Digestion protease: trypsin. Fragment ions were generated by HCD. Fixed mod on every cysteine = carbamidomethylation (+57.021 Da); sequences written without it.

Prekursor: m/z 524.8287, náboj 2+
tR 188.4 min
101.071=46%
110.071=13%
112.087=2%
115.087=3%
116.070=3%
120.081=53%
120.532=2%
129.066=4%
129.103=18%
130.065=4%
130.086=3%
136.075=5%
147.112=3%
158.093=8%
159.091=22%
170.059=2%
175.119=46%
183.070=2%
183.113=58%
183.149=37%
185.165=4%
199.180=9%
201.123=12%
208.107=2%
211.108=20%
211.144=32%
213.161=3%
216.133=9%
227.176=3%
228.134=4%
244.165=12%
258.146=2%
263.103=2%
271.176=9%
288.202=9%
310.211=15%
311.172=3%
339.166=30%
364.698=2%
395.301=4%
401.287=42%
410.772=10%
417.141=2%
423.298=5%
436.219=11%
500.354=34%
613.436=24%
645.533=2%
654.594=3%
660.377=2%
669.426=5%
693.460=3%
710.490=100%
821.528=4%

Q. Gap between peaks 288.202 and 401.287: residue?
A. A difference of 113.085 is observed; it matches leucine or isoleucine (L/I), residue mass 113.084.

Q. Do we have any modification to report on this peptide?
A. Yes, cyclisation to pyroglutamate on the N-terminus.

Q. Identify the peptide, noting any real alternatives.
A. {"[Gln->pyro-Glu]-QVQPLVLLR": 0.99}

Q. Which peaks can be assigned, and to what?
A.
175.119 → y1 +R
288.202 → y2 +L
401.287 → y3 +L
500.354 → y4 +V
613.436 → y5 +L
710.490 → y6 +P
211.108 → b2 +[Gln->pyro-Glu]-QV
339.166 → b3 +Q
436.219 → b4 +P
158.093 → y1-NH3
271.176 → y2-NH3
693.460 → y6-NH3
821.528 → y7-NH3
183.113 → a2
311.172 → a3
183.149 → internal PL-CO
185.165 → internal LV-CO
199.180 → internal LL-CO
211.144 → internal PL
213.161 → internal LV
227.176 → internal LL
228.134 → internal VQ
310.211 → internal PLV
423.298 → internal PLVL
101.071 → imm Q
112.087 → imm R-NH3